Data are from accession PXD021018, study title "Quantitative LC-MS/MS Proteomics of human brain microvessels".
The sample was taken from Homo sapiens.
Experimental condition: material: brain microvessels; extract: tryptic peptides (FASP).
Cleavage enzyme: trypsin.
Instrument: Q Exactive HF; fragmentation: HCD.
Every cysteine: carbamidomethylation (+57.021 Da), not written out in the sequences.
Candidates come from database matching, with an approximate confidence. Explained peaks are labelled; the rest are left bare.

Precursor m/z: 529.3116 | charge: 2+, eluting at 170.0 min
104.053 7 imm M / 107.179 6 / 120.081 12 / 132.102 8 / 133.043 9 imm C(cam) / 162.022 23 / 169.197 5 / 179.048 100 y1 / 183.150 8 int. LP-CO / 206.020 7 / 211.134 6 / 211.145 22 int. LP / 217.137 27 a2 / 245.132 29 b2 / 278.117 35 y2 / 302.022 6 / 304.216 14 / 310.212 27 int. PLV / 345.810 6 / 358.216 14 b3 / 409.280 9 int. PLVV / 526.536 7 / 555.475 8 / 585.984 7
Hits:
  MIILPLVVC: 98%
Calculated monoisotopic mass: 1056.6075 Da
Mass error: +1.0 ppm
Backbone bonds with an ion: 4 of 8
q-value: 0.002
Peptide ends: one end was not made by the enzyme
Stretches of unproven order: M1-I2, L4-V7